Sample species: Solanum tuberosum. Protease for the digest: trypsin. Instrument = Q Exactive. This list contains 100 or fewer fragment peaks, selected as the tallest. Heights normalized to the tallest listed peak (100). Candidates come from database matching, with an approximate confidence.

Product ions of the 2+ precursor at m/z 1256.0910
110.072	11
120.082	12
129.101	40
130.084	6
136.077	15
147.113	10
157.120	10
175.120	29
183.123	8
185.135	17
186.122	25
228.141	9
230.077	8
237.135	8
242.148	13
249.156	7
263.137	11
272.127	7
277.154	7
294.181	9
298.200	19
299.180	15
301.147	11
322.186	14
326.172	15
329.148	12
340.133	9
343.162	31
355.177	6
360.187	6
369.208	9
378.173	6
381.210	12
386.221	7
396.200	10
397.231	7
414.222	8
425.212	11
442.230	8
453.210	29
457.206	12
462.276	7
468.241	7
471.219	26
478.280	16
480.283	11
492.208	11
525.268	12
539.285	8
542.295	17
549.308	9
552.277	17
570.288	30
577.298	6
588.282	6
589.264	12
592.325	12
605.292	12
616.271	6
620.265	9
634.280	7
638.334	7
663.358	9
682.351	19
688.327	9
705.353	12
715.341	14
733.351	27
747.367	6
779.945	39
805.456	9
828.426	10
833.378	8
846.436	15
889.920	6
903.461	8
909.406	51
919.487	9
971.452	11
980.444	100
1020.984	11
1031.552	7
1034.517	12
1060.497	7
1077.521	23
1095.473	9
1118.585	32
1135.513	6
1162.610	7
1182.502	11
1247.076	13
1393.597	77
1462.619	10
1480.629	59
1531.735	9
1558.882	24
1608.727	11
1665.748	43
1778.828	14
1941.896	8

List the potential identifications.
1) GALGGDVYLGKSPNSDAPC(mmts)ANGVFR - very high

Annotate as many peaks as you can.
120.082 imm(F), 136.077 imm(Y), 175.120 y1, 230.077 GGD internal, 242.148 b3, 263.137 VY internal, 277.154 YL internal, 322.186 y2, 329.148 GGDV internal, 343.162 LGGD internal, 453.210 b6-H2O, 471.219 b6, 478.280 y4, 542.295 a7, 552.277 b7-H2O, 570.288 b7, 592.325 y5, 663.358 y6, 705.353 a8, 715.341 b8-H2O, 733.351 b8, 828.426 b9-H2O, 833.378 y16^2, 846.436 b9, 889.920 y17^2, 903.461 b10, 909.406 y8, 971.452 y18^2, 980.444 y9, 1020.984 y19^2, 1031.552 b11, 1095.473 y10, 1118.585 b12, 1135.513 y22^2, 1182.502 y11, 1247.076 p-H2O^2, 1393.597 y13, 1462.619 y14-H2O, 1480.629 y14, 1531.735 b16, 1608.727 y15, 1665.748 y16, 1778.828 y17, 1941.896 y18